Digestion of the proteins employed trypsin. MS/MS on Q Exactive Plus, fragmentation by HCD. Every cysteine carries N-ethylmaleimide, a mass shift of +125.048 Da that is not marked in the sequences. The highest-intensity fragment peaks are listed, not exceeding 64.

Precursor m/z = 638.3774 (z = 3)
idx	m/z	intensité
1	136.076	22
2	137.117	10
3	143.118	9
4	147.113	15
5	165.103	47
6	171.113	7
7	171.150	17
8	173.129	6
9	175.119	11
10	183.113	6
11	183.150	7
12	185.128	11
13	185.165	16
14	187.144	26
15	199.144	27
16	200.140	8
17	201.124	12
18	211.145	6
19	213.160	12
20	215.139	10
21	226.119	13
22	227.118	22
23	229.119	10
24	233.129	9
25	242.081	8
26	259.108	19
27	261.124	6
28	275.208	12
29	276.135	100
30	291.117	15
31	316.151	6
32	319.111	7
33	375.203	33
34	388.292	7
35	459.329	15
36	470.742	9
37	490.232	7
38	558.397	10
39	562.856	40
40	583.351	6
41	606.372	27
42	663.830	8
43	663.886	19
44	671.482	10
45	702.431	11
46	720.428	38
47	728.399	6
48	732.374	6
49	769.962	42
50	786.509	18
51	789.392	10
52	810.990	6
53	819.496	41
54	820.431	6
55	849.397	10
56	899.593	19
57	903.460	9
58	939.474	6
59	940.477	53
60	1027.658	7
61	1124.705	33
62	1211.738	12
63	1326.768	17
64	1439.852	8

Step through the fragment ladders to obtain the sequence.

For the precursor at m/z 638.3774 in charge state 3+, the neutral mass is 1912.110 Da.

Reading from the C-terminal end, the y series starts at water plus a proton (19.018):
y1 147.113: +128.095 = K
y2 275.208: +128.095 = K
y3 388.292: +113.084 = L/I
y4 459.329: +71.037 = A
y5 558.397: +99.068 = V
y6 671.482: +113.085 = L/I
y7 786.509: +115.027 = D
y8 899.593: +113.084 = L/I
y9 1027.658: +128.065 = Q
y10 1124.705: +97.047 = P
y11 1211.738: +87.033 = S
y12 1326.768: +115.030 = D
y13 1439.852: +113.084 = L/I
Last y ion to MH+: 473.27 = an unresolved gap

Stepping through the b ions from the N-terminus, beginning from a proton (1.007):
b2 276.135: +275.128 = tentatively F + Q, or K + M(+15.99), order unknown
b3 375.203: +99.068 = V

Joining the ladders at b 375.203 and y 1439.852: 99.07 = V

These steps get as far as [gap 275.128]VVLDSPQLDLVALKK, leaving the gaps open. L stands for leucine or isoleucine, which have the same mass.

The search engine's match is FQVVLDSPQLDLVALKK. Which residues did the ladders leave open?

The gap of 275.128 is FQ, calculated 275.127.
Calculated mass 1912.103 Da; observed 1912.110 Da.

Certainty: 0.99
Peak annotations: {"b2": 276.135, "y14++": 769.962, "y15++": 819.496, "y10++": 562.856, "y13++": 720.428, "y10": 1124.705, "b3": 375.203, "y11++": 606.372, "internal VV": 199.144, "b2-NH3": 259.108, "y12++": 663.886, "y8": 899.593, "y7": 786.509, "y12": 1326.768, "internal VV-CO": 171.150, "internal VL-CO": 185.165, "y1": 147.113, "y4": 459.329, "internal PQ": 226.119, "y11": 1211.738, "y2": 275.208, "internal LD-CO": 201.124, "internal VL": 213.160, "internal AL": 185.128, "y5": 558.397, "y6": 671.482, "internal LD": 229.119, "internal VA-CO": 143.118, "y13": 1439.852, "internal VA": 171.113, "y3": 388.292, "y9": 1027.658, "y15-NH3++": 810.990, "internal LDS": 316.151}